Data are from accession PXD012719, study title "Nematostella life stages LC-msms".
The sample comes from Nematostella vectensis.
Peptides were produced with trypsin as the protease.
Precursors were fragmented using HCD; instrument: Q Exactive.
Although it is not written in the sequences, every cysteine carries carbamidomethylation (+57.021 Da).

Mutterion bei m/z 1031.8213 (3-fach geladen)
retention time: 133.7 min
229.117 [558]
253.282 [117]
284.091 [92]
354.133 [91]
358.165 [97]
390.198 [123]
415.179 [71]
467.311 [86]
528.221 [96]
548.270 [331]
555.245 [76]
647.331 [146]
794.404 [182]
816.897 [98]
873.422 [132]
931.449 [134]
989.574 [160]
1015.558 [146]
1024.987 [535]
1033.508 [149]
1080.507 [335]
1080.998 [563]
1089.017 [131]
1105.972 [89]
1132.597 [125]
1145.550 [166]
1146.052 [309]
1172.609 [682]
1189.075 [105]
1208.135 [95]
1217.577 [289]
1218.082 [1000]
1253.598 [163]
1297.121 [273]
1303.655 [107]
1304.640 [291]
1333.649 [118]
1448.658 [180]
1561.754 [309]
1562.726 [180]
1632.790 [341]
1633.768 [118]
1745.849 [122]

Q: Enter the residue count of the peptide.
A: The peptide has 31 residues.

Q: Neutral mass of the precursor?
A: Neutral mass: 3092.442 Da; formula: (m/z − 1.00728) × 3.

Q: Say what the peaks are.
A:
y4: 390.198
y6 +TG: 548.270
y7 +V: 647.331
y8 +F: 794.404
y9 +H: 931.449
y13: 1333.649
y14 +D: 1448.658
y15 +L: 1561.754
y16 +A: 1632.790
y16²⁺: 816.897
y17 +I: 1745.849
y17²⁺: 873.422
y20²⁺ +GMD: 1024.987
y21²⁺ +Q: 1089.017
y22²⁺ +I: 1145.550
y23²⁺ +S: 1189.075
y24²⁺ +G: 1217.577
b2 +DL: 229.117
b3 +E: 358.165
b4 +G: 415.179
y21-NH3²⁺: 1080.507
y22²⁺ iso1: 1146.052

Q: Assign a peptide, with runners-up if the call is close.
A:
  DLEGSSAGSIQGMDIALDDSVTHFVTGGADK - highly likely, 90%

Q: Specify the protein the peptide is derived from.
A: Cilia- and flagella-associated protein 52 (NEMVEDRAFT_v1g84810, A7RKM0), residues 538 to 568.

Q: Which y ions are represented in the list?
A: y4, y6, y7, y8, y9, y13, y14, y15, y16, y17, y20, y21, y22, y23 and y24.